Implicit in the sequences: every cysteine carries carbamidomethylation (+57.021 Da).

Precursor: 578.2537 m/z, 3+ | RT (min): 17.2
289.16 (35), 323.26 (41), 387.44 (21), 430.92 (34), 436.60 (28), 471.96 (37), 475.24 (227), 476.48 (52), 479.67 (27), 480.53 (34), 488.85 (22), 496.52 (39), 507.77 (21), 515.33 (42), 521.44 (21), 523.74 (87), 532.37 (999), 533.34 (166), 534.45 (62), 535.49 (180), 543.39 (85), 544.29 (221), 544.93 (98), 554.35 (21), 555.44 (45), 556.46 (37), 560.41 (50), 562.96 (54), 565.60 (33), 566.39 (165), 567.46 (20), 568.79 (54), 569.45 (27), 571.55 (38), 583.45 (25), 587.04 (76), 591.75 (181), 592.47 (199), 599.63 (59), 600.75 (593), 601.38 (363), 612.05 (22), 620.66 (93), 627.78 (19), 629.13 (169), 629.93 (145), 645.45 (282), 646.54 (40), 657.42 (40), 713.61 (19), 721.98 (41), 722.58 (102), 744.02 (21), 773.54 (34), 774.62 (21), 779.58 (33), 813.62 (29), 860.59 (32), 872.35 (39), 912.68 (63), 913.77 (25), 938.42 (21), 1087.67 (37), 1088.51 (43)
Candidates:
* NIHESCMSQ[+0.9840]IGWNR, low, 50%
* N[+0.9840]IHESCMSQIGWNR, very low, 30%
* NIHESCMSQIGWNR as its M+1 isotope, very low, 5%
Source protein: Glucose-6-phosphate 1-dehydrogenase (G6PD, P11413)
Position in protein: 153-166
Measured neutral mass: 1731.739 Da
Marked peaks under the best match: 289.16 (y2); 475.24 (y3); 532.37 (y4); 645.45 (y5); 620.66 (y10^2); 872.35 (b7); 1088.51 (b9); 544.93 (b9^2); 601.38 (b10^2); 515.33 (y4-NH3); 592.47 (b10-H2O^2); 533.34 (y4 iso1); 646.54 (y5 iso1)

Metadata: The sample originates from Homo sapiens. The sample: strain: HEK293T; material: Flag-immunopurified G6PD from cells; genotype: wild-type G6PD; extract: in-gel trypsin digest of G6PD band. The digesting enzyme was trypsin. Recorded with CID fragmentation (instrument: LTQ Orbitrap). MS2 resolution: low (0.5 m/z tolerance).